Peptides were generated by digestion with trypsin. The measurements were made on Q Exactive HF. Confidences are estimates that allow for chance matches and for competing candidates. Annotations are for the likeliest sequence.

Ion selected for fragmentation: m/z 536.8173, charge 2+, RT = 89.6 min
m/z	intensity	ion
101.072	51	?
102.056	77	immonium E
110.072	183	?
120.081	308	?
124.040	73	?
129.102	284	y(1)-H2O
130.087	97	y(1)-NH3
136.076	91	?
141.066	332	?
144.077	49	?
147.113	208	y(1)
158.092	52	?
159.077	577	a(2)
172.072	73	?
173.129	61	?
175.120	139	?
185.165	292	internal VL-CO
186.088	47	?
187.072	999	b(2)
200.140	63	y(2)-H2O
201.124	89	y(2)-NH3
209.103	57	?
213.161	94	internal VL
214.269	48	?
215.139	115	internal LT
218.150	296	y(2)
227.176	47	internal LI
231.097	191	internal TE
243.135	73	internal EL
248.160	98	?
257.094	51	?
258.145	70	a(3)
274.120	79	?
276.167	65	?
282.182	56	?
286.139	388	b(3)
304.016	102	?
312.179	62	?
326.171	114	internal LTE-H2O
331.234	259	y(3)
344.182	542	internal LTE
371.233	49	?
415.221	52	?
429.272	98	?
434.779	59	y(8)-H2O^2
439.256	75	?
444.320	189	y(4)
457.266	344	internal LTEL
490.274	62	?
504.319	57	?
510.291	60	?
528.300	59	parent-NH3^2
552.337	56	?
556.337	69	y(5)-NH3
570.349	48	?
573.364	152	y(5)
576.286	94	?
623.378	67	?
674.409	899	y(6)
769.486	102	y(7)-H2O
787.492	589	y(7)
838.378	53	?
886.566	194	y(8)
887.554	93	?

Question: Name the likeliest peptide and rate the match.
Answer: GEVLTELIAK - very strong

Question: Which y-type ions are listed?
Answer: y1, y2, y3, y4, y5, y6, y7 and y8.

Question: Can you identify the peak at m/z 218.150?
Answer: The peak at m/z 218.150 is assigned to y(2), which represents the last 2 residues (AK), charge 1+.